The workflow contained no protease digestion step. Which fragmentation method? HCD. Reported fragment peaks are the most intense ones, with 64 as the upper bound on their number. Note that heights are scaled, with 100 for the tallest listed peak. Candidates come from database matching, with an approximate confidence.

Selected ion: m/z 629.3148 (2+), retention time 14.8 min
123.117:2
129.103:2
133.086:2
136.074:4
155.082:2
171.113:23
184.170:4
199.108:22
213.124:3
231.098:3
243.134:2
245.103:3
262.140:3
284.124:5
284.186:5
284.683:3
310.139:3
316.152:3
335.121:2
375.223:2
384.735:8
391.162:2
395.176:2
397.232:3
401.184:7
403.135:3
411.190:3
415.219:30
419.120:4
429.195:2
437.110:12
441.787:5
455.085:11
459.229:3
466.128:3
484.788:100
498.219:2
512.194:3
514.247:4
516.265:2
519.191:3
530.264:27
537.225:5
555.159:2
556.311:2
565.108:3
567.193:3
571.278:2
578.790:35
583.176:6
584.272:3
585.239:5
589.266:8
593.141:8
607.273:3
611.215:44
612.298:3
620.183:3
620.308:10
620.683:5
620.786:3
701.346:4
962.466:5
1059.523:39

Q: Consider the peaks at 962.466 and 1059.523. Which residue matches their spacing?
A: The peaks are 97.057 apart, matching proline (P) with residue mass 97.053.

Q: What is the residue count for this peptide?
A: Peptide length = 11 residues.

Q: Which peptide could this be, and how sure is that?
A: TPPSEELELDK (0.99)

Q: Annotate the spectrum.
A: 262.140 y2, 375.223 y3, 962.466 y8, 1059.523 y9, 530.264 y9^2, 578.790 y10^2, 199.108 b2, 129.103 y1-H2O, 171.113 a2, 620.308 prec-H2O^2, 411.190 int PPSE

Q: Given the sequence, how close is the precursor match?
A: A theoretical m/z of 629.3141 puts the error at +1.1 ppm.

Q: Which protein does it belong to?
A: tRNA methyltransferase 10 homolog C (TRMT10C, Q7L0Y3), residues 55 to 65.

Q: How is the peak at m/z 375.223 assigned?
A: m/z 375.223 is identified as y3, representing the last 3 residues (LDK), charge 1+.